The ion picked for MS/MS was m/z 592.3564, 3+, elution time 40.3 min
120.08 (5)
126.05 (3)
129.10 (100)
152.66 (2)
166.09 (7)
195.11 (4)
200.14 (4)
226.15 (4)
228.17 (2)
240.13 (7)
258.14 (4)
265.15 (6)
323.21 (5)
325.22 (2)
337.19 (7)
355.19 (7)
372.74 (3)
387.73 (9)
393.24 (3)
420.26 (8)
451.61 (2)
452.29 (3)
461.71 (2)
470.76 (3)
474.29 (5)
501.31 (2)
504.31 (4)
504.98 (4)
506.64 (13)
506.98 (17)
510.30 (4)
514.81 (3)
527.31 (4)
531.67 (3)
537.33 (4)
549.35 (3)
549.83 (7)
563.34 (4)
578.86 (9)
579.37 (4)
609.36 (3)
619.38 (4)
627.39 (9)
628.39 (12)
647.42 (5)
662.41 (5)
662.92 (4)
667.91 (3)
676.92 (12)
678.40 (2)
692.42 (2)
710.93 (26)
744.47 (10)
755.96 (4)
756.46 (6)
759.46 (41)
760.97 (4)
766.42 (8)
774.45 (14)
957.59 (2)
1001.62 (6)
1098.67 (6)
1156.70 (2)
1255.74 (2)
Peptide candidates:
1. (+42.01)-SKPPPKPVKPGQVKVF | very high, 99%
Modified residues: acetylation on the N-terminus
Monoisotopic mass: 1774.0505 Da
Error: -1.8 ppm
Matched intensity: 48%
Protein: Osteoclast-stimulating factor 1 (OSTF1, Q92882)
Protein's organism: Homo sapiens
Observed mass: 1774.047 Da
Order not fixed by the main ion series: P5-P7, V8-K9, G11-V13
Fragment ions:
y1 166.09
y2 265.15
y3 393.24
y12++ 662.41
y13++ 710.93
y13+++ 474.29
y14++ 759.46
y14+++ 506.64
y15+++ 549.35
b2 258.14
b3 355.19
b7 774.45
b7++ 387.73
b9 1001.62
b9++ 501.31
b10 1098.67
b10++ 549.83
b14++ 755.96
b2-H2O 240.13
b3-H2O 337.19
int KPP 323.21
int KPV 325.22
int KPPP 420.26
int PGQVK 510.30
int PPKPVK 647.42
immonium F 120.08
y14+++ 13C 506.98
b14++ 13C 756.46

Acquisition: The sample comes from Homo sapiens. Peptide fragmentation: HCD.